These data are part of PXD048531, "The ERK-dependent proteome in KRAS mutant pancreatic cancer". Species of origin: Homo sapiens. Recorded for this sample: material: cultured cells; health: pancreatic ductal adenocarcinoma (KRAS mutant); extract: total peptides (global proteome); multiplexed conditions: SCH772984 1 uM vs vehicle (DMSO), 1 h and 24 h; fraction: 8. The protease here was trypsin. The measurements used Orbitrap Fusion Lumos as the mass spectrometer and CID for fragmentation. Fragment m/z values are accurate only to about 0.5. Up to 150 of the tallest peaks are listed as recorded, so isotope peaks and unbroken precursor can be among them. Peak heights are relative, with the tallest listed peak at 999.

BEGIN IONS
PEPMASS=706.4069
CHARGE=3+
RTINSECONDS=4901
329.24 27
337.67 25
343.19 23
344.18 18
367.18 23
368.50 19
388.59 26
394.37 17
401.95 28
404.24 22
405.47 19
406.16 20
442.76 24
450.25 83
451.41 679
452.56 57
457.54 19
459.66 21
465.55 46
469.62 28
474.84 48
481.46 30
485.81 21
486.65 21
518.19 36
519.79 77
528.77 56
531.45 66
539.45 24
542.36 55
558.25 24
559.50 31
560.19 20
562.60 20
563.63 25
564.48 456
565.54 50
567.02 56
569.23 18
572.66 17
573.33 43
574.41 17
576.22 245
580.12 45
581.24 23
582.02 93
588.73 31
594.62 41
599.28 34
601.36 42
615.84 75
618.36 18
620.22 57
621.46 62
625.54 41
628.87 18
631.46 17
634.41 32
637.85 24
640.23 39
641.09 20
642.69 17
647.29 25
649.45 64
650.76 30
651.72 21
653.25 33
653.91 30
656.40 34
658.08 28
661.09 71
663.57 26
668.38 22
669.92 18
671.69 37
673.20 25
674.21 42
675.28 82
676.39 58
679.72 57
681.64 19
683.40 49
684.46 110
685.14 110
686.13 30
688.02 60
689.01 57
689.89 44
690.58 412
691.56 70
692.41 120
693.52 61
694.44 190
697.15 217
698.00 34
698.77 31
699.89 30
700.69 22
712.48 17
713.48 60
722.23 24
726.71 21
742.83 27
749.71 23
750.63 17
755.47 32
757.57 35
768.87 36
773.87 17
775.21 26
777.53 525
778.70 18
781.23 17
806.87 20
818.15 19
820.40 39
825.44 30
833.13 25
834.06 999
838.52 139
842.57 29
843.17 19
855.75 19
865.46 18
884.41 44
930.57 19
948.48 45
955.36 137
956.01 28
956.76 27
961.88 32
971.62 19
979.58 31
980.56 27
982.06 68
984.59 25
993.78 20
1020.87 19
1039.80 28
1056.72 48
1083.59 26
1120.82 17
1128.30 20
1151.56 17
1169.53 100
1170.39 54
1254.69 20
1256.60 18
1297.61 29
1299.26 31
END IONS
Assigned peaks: {"451.41": "y1 +K[+304.2071]", "564.48": "y2 +L", "692.41": "y3 +Q", "582.02": "y7^2+", "684.46": "b3 +[+304.2071]-TYN[+0.9840]", "755.47": "b4 +A", "842.57": "b5 +S", "955.36": "b6 +I", "1169.53": "b8 +TL", "1297.61": "b9 +Q", "777.53": "b11^2+ +QQ", "834.06": "b12^2+ +L", "576.22": "b8-H2O^2+", "452.56": "y1 isotope", "565.54": "y2 isotope", "693.52": "y3 isotope", "1170.39": "b8 isotope"}
Rank 1: [+304.2071]-TYN[+0.9840]ASITLQQQLK[+304.2071]
Match confidence: 95%
Runners-up: none
Mass error: -1.7 ppm
Matched intensity: 42%
Bond coverage: 9 of 12
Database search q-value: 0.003
Protein: DNA topoisomerase 1 (TOP1, P11387)
Position in protein: 591-603
Species: Homo sapiens
Neutral mass: 2116.199 Da